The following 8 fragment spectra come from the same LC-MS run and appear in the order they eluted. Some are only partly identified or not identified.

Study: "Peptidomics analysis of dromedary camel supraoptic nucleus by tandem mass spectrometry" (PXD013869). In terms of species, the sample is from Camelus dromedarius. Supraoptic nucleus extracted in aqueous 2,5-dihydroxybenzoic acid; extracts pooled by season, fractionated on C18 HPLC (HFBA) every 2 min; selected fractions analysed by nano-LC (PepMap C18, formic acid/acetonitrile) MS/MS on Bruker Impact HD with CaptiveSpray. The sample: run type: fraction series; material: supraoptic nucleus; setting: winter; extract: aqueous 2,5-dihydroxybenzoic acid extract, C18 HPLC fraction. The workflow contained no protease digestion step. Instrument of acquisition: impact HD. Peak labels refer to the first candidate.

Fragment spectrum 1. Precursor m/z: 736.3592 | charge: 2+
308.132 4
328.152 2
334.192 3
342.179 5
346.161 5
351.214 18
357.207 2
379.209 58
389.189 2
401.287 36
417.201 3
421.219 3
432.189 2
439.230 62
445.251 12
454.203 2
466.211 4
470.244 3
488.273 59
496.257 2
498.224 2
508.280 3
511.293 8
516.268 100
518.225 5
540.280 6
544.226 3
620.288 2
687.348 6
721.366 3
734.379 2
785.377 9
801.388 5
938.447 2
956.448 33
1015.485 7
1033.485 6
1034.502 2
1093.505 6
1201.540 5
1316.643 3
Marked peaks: 342.179 -> y_3, 439.230 -> y_4, 540.280 -> y_5, 687.348 -> y_6, 956.448 -> y_9, 1093.505 -> y_10, 379.209 -> b_4, 516.268 -> b_5, 785.377 -> b_8, 1033.485 -> b_10, 1316.643 -> b_13, 421.219 -> y_4-H2O, 938.447 -> y_9-H2O, 1015.485 -> b_10-H2O, 351.214 -> a_4, 488.273 -> a_5, 346.161 -> internal AHH, 417.201 -> internal AAHH, 518.225 -> internal PGDFT
Suggested sequence: VAAHHPGDFTPSVH (99%)
Theoretical neutral mass: 1470.7004 Da
Precursor error: +2.3 ppm
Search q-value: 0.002
Residues the ladder does not order: V1-H4, P6-D8, S12-V13

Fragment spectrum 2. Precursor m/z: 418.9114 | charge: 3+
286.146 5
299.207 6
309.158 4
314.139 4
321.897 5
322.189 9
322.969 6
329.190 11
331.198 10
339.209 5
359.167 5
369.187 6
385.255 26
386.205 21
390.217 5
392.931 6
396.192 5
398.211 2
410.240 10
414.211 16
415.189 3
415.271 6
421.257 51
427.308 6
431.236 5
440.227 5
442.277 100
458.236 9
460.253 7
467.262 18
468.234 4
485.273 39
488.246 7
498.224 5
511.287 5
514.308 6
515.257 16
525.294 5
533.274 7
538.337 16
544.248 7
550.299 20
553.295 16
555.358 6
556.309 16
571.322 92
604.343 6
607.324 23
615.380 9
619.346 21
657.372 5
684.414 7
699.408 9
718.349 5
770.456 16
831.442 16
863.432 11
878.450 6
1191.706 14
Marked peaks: 385.255 -> y_3, 442.277 -> y_4, 571.322 -> y_5, 699.408 -> y_6, 770.456 -> y_7, 386.205 -> b_3, 485.273 -> b_4, 556.309 -> b_5, 684.414 -> b_6, 467.262 -> b_4-H2O, 299.207 -> internal KVA, 440.227 -> internal EGPR
Suggested sequence: [Acetyl]-SQKVAKEGPRL (98%)
Theoretical neutral mass: 1253.7092 Da
Precursor error: +2.5 ppm
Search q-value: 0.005
Protein: Myelin-associated oligodendrocyte basic protein (Cadr_000020153, A0A5N4CYS2)
Species: Camelus dromedarius
Residues the ladder does not order: S1-K3, P9-L11

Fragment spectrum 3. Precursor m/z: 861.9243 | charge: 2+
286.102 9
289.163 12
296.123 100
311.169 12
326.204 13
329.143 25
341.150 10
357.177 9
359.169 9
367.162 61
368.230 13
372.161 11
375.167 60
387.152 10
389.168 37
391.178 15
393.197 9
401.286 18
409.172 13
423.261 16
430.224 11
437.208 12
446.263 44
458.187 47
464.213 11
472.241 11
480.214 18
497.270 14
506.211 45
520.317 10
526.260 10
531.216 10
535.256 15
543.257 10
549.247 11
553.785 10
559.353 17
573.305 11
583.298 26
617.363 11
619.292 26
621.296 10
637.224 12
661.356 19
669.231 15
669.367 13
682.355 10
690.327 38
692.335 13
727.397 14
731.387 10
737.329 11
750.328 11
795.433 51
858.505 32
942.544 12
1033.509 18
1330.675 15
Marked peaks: 391.178 -> y_3, 549.247 -> y_5, 737.329 -> y_7, 1033.509 -> y_10, 375.167 -> b_3, 506.211 -> b_4, 619.292 -> b_5, 690.327 -> b_6, 1330.675 -> y_13-H2O, 368.230 -> internal APKA
Suggested sequence: PYNMLAPKATSGTKED (90%)
Theoretical neutral mass: 1721.8294 Da
Precursor error: +2.7 ppm
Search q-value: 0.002
Protein: Cytochrome c oxidase subunit 5B, mitochondrial (Cadr_000029869, A0A5N4CDV7)
Species: Camelus dromedarius
Residues the ladder does not order: P1-N3, P7-A9, T10-S11, G12-T13, K14-D16

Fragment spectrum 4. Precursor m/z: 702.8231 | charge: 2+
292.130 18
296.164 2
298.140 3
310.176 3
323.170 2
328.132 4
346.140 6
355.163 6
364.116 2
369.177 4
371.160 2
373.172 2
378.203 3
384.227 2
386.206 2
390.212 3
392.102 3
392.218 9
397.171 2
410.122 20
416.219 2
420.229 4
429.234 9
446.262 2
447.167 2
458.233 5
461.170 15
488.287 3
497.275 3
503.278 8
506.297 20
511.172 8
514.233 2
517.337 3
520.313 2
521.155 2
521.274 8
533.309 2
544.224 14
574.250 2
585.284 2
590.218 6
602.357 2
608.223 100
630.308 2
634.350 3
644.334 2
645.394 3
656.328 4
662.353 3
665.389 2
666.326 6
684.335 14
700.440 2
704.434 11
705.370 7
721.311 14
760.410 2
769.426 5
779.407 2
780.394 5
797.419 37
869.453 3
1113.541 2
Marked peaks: 410.122 -> y_3, 511.172 -> y_4, 608.223 -> y_5, 721.311 -> y_6, 292.130 -> b_2, 420.229 -> b_3, 521.274 -> b_4, 684.335 -> b_5, 797.419 -> b_6, 544.224 -> y_5-CH4SO, 590.218 -> y_5-H2O, 666.326 -> b_5-H2O, 779.407 -> b_6-H2O, 780.394 -> b_6-NH3, 390.212 -> b_6-H2O++, 769.426 -> a_6, 364.116 -> internal TM[Oxidation]D, 378.203 -> internal TYL, 461.170 -> internal PTM[Oxidation]D, 506.297 -> internal KTYL
Suggested sequence: YQKTYLPTM[Oxidation]DE (99%)
Theoretical neutral mass: 1403.6279 Da
Precursor error: +2.7 ppm
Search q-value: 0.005
Protein: Apolipoprotein C-II (APOC2, P0DOC1)
Species: Camelus dromedarius
Residues the ladder does not order: Y1-Q2, M9-E11

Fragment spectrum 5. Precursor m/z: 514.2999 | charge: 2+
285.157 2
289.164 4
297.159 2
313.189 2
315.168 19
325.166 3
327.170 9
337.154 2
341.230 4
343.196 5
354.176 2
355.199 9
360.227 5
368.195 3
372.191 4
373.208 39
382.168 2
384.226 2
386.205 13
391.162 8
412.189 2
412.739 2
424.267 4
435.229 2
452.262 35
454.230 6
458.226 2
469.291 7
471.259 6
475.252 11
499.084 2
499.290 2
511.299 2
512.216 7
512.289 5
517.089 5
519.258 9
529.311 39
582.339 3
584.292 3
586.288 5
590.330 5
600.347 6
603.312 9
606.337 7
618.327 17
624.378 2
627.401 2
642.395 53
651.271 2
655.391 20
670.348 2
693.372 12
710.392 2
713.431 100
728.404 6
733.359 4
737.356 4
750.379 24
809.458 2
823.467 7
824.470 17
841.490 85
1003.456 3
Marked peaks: 373.208 -> y_4, 529.311 -> y_5, 642.395 -> y_6, 713.431 -> y_7, 841.490 -> y_8, 315.168 -> b_3, 386.205 -> b_4, 499.290 -> b_5, 655.391 -> b_6, 809.458 -> b_8, 355.199 -> y_4-H2O, 511.299 -> y_5-H2O, 512.289 -> y_5-NH3, 624.378 -> y_6-H2O, 313.189 -> y_6-NH3++, 824.470 -> y_8-NH3, 412.739 -> y_8-NH3++, 297.159 -> b_3-H2O, 368.195 -> b_4-H2O, 341.230 -> internal ALR, 424.267 -> internal LRPG, 469.291 -> internal QALR
Suggested sequence: SVQALRPGSL (98%)
Theoretical neutral mass: 1026.5822 Da
Precursor error: +3.0 ppm
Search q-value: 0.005
Protein: Tenascin-R (Tenascin-R, A0A5N4CQD6)
Species: Camelus dromedarius
Residues the ladder does not order: S1-V2, P7-G8, S9-L10

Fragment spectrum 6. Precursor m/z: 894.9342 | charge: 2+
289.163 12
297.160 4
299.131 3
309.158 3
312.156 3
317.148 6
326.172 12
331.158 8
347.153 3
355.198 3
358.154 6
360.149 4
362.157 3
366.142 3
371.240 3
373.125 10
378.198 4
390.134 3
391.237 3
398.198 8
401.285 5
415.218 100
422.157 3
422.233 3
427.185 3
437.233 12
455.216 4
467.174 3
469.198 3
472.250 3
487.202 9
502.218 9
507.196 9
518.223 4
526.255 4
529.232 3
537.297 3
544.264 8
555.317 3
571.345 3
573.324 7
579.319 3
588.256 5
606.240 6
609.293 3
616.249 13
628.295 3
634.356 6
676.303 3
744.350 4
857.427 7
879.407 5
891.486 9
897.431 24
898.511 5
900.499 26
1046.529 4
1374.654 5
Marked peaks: 415.218 -> y_4, 544.264 -> y_5, 358.154 -> b_3, 487.202 -> b_4, 616.249 -> b_5, 744.350 -> b_6, 857.427 -> b_7, 1374.654 -> b_11, 526.255 -> y_5-H2O, 469.198 -> b_4-H2O, 588.256 -> a_5, 326.172 -> internal EPV, 390.134 -> internal EME, 455.216 -> internal EPVE, 502.218 -> internal DEEK
Suggested sequence: IEDEEKLKEMEPVEA (99%)
Theoretical neutral mass: 1787.8499 Da
Precursor error: +2.2 ppm
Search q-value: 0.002
Protein: Microtubule-associated protein 1B (Cadr_000004268, A0A5N4EDJ0)
Species: Camelus dromedarius
Residues the ladder does not order: I1-D3, K8-M10, P12-A15

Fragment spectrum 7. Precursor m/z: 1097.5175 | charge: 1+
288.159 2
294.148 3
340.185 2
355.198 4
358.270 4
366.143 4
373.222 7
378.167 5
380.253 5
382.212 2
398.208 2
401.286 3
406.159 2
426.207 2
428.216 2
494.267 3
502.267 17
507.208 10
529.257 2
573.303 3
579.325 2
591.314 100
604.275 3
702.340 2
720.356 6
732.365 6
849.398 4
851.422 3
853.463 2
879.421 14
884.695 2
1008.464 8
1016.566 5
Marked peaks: 494.267 -> y_4, 591.314 -> y_5, 720.356 -> y_6, 849.398 -> y_7, 378.167 -> b_3, 507.208 -> b_4, 732.365 -> b_6, 879.421 -> b_7, 1008.464 -> b_8, 573.303 -> y_5-H2O, 702.340 -> y_6-H2O, 355.198 -> internal EPK, 373.222 -> internal PKF, 406.159 -> internal FEE, 502.267 -> internal EPKF
Suggested sequence: TFEEPKFEA (99%)
Theoretical neutral mass: 1096.5077 Da
Precursor error: +2.3 ppm
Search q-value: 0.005
Protein: ATP synthase peripheral stalk subunit F6, mitochondrial (Cadr_000001018, A0A5N4EK76)
Species: Camelus dromedarius
Residues the ladder does not order: T1-F2

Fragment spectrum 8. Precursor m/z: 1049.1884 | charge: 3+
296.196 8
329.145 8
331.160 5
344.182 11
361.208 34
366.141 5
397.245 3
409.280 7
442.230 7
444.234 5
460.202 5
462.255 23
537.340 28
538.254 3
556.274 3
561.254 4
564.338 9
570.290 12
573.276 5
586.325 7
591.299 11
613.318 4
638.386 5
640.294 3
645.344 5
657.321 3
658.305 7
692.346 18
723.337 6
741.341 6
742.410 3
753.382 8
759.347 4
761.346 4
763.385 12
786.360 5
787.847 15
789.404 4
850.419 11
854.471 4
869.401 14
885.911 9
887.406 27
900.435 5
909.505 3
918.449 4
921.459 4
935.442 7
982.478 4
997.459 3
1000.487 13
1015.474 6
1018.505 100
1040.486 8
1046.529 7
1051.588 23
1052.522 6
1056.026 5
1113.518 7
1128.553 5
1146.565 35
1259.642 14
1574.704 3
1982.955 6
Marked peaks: no assignments
Suggested sequence: none found